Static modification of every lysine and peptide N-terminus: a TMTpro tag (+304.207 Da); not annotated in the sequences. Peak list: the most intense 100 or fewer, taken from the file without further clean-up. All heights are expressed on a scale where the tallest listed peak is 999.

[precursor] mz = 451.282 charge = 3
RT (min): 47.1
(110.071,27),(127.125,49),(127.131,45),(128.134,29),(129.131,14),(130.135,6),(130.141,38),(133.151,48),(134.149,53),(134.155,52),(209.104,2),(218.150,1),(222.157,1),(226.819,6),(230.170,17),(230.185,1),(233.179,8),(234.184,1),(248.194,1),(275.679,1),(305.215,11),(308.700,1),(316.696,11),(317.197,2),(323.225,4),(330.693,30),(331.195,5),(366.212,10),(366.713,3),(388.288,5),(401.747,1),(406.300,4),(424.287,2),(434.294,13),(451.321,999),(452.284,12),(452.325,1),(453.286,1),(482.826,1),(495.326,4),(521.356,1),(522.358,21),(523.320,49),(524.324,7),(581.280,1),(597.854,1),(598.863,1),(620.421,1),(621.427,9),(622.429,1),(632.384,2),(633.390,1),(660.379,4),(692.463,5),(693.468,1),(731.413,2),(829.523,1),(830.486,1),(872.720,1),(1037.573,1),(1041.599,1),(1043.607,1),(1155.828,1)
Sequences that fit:
1) FAHAVAK (high, 95%)
Monoisotopic mass: 1350.8269 Da
Explained intensity: 33%
Stretches of unproven order: F1-A2, A6-K7
Marked peaks:
  110.071 H immonium
  127.125 reporter ion
  127.131 reporter ion
  128.134 reporter ion
  129.131 reporter ion
  130.135 reporter ion
  130.141 reporter ion
  133.151 reporter ion
  134.149 reporter ion
  134.155 reporter ion
  209.104 internal-AH
  305.215 intact tag
  330.693 b3^2
  331.195 b3^2+i
  366.212 b4^2
  366.713 b4^2+i
  424.287 a1
  434.294 y1-17
  495.326 a2
  522.358 y2
  523.320 b2
  524.324 b2+i
  621.427 y3
  622.429 y3+i
  632.384 a3
  633.390 a3+i
  660.379 b3
  692.463 y4
  693.468 y4+i
  731.413 b4
  829.523 y5
  830.486 b5

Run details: Digestion was done with trypsin. The peptides were measured on Orbitrap Fusion Lumos.